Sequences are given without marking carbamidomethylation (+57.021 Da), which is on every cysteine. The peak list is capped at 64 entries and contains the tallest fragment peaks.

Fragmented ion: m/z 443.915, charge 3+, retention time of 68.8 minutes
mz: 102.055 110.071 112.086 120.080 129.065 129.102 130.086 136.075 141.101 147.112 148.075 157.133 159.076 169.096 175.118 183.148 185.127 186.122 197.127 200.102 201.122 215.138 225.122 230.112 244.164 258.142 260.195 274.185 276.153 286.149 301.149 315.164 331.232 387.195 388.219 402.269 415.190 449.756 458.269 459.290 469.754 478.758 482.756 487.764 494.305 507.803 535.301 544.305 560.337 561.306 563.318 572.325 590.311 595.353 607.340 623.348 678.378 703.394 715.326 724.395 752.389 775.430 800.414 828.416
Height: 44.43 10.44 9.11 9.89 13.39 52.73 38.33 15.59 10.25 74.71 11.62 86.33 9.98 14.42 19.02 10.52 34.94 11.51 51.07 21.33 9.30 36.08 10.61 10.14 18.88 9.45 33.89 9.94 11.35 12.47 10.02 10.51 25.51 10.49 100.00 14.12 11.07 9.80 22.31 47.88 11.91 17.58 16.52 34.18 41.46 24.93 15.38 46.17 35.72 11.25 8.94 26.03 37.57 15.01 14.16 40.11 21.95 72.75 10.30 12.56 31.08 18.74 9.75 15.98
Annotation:
y1 +K	147.112
y2 +L	260.195
y3 +A	331.232
y4 +A	402.269
y5 +G	459.290
y6 +T	560.337
y9 2+ +REE	487.764
y10 2+ +L	544.305
y1-H2O	129.102
y1-NH3	130.086
y8-H2O	800.414
y9-H2O 2+	478.758
y10-H2O 2+	535.301
b2-H2O	225.122
b4-H2O	494.305
b5-H2O	623.348
b6-H2O	752.389
a1	102.055
a2	215.138
internal GAA	200.102
internal TGA	230.112
internal TGAA	301.149
internal REE	415.190
imm(R-NH3)	112.086
Sequence: ELLREETGAALK (secure)
Modified residues: none
Elemental formula: C57H100N16O20
Calculated mass: 1328.7300 Da
Share of listed intensity explained: 46%
Bonds covered: 8 of 11

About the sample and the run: The biological source of the sample is Homo sapiens. The sample: material: colorectal tissue, microdissected cells (FFPE); clinical group: adenoma. Digested with trypsin. Peptide fragmentation: HCD.